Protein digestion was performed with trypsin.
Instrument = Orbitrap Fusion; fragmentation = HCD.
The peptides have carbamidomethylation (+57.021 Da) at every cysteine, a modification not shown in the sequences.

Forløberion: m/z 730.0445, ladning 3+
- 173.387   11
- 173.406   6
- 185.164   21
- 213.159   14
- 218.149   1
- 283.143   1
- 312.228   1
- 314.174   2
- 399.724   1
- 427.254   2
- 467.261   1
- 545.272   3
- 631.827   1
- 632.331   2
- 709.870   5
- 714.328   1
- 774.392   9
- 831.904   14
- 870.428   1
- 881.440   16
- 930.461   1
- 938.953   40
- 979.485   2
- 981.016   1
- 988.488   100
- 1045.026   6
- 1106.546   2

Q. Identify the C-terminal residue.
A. K, that is, lysine.

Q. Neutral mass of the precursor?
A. The neutral mass is 2187.112 Da, from (m/z − 1.00728) × 3.

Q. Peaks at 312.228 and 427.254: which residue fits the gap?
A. Delta = 115.026; match: aspartate (D) (residue mass 115.027).

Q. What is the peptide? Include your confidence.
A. VIVDVDEGVRPETTMESLAK (0.99)

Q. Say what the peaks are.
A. 988.488: y18^2, 938.953: y17^2, 185.164: a2, 881.440: y16^2, 831.904: y15^2, 213.159: b2, 774.392: y14^2, 1045.026: y19^2, 709.870: y13^2, 427.254: b4, 979.485: y18-H2O^2, 1106.546: y10, 632.331: y11^2 isotope, 314.174: internal VDV, 312.228: b3, 218.149: y2, 631.827: y11^2

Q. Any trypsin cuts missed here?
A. Missed cleavages: none.

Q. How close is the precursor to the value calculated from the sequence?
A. Referenced to the computed m/z of 730.0437, the error is +1.1 ppm.